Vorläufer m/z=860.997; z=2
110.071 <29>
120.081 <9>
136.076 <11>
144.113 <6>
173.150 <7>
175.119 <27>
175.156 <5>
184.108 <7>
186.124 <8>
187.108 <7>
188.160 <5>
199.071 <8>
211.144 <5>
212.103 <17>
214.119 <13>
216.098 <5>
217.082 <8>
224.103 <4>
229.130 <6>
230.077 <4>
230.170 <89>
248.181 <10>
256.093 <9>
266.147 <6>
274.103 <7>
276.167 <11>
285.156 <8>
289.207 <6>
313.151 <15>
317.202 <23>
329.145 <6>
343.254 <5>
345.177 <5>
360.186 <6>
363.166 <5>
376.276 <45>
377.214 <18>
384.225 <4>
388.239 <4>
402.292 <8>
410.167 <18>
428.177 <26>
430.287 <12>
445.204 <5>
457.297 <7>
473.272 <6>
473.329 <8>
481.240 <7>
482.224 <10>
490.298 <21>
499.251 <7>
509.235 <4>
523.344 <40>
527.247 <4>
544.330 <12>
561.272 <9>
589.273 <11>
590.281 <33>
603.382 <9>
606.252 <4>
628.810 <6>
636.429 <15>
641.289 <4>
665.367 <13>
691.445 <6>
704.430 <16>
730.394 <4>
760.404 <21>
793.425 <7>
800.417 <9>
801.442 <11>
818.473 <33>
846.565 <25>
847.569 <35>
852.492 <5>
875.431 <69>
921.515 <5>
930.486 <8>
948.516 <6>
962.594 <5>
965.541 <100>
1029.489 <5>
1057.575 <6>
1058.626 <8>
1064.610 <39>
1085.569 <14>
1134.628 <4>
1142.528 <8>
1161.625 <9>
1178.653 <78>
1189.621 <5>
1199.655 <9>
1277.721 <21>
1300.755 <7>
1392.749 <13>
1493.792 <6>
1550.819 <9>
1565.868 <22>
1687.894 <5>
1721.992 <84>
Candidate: (tmt)-SLNTDDPLIFK(tmt) (prob. 0.99)
Formula: C73[13C]8H131N15[15N]2O23; Calculated monoisotopic mass: 1719.9813 Da; Explained intensity: 27%; Bond coverage: 8 of 10; Neutral mass: 1719.979 Da
Fragment assignments:
cleaved tag 230.17
b6+ 875.43
y1+ 376.28
y2+ 523.34
y5+ 846.57
b1+ 317.20
b5+ 760.40
y3+ 636.43
b8+ 1085.57
b3+ 544.33
b2+ 430.29
imm(F) 120.08
a2+ 402.29
a1+ 289.21
a8+ 1057.58
prec-NH3++ 852.49

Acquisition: Species of origin: Homo sapiens. Sample details: material: esophageal biopsy; multiplexed: Barrett's esophagus, paired adjacent normal and non-Barrett's control biopsies. enzyme=trypsin. Instrument used: Q Exactive HF-X. Charge deconvolution was applied to those fragments whose charge was readable.